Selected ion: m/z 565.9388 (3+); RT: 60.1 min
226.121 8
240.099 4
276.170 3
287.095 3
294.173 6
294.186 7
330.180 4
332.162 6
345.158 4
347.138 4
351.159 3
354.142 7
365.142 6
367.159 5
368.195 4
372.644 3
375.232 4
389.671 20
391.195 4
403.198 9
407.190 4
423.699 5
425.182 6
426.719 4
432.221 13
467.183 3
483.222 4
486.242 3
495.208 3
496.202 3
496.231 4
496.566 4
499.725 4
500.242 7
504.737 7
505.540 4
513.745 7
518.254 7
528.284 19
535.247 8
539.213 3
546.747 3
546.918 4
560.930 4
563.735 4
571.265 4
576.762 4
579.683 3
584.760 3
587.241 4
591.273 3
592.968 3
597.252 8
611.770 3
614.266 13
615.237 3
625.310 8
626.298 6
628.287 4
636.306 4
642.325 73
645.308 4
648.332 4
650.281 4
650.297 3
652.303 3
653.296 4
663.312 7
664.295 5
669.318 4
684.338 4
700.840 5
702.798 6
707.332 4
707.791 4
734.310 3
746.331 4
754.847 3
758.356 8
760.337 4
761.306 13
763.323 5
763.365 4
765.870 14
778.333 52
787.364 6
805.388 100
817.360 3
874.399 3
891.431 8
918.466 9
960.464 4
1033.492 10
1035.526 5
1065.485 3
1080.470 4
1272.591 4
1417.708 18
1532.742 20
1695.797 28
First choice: YDKQQDIYNSFFK 99%
Modifications: none; Molecular formula: C79H110N18O24; Explained intensity: 59%; Bond coverage: 11 of 12; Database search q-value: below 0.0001
Identified fragments:
ion	m/z
y2	294.186
y4	528.284
y5	642.325
y6	805.388
y6^2	403.198
y7	918.466
y8	1033.492
y10^2	645.308
y11	1417.708
y12	1532.742
b3	407.190
b4	535.247
b5	663.312
b5^2	332.162
b6	778.333
b6^2	389.671
b7	891.431
b9^2	584.760
b10^2	628.287
y2-H2O	276.170
y5-NH3	625.310
y6-H2O	787.364
y10-NH3	1272.591
y10-H2O^2	636.306
y11-NH3^2	700.840
y12-NH3^2	758.356
b6-H2O	760.337
b6-NH3	761.306
b7-NH3	874.399
precursor	1695.797
internal IYN	391.195

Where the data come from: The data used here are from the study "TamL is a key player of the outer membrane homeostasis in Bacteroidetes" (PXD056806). Species of origin: Flavobacterium johnsoniae. Sample details: medium: CYE medium. Protease: trypsin. MS used: timsTOF Pro.